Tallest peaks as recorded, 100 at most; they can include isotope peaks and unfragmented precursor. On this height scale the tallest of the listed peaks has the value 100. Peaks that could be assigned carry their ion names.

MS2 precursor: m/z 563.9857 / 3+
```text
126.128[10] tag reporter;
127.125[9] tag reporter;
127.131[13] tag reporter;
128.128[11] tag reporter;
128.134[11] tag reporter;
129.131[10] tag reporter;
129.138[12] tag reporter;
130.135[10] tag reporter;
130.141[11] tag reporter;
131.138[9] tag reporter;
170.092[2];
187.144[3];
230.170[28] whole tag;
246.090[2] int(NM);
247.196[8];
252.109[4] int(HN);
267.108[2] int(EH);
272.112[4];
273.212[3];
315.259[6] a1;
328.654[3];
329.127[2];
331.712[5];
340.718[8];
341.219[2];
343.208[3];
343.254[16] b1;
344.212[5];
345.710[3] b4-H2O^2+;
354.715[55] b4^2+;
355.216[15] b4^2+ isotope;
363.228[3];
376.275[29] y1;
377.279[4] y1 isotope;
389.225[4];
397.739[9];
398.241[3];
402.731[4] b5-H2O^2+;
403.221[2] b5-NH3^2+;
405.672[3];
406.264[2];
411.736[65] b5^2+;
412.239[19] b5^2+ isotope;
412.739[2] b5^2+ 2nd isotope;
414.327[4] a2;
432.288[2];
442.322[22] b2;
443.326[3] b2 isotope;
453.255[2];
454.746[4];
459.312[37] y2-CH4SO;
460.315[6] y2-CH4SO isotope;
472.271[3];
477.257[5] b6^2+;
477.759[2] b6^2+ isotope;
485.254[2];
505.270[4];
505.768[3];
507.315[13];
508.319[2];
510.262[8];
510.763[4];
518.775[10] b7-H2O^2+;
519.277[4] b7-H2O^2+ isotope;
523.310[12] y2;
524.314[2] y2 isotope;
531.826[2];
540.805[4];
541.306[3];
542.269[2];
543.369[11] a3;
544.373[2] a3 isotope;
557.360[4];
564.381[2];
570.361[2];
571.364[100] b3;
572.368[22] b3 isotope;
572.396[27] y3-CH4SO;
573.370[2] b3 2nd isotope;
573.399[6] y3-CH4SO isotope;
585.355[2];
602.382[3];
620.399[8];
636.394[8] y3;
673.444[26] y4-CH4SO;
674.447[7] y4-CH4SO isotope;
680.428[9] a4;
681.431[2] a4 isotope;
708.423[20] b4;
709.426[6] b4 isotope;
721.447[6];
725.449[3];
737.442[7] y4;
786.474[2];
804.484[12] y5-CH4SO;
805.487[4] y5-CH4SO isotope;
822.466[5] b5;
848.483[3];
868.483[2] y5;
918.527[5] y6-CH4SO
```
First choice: [TMT6plex]-LVEHNMTLM[Oxidation]K[TMT6plex]
Probability: 70%
Runners-up: [TMT6plex]-LVEHNM[Oxidation]TLMK[TMT6plex] [25%]
From protein: Proline dehydrogenase 1, mitochondrial (slgA, Q04499) | Protein positions: 148-157 | Observed mass: 1688.935 Da

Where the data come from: Material from Drosophila melanogaster was analysed. The study asks how the skeletal muscle proteome of Drosophila changes with age, as part of work on the ubiquitin-conjugating enzyme UBE2D/eff in proteostasis. Thoraces from young (1-week) and old (8-week) male w1118 flies (5 biological replicates each) were TMT-labelled, pooled and fractionated, so every run holds all samples. Experimental condition: run type: fraction series; strain: w1118; material: thorax (skeletal muscle), male; mixed conditions: age 1 week and 8 weeks; fraction: 2. The digesting enzyme was trypsin. How were the spectra acquired? On Orbitrap Fusion, using HCD.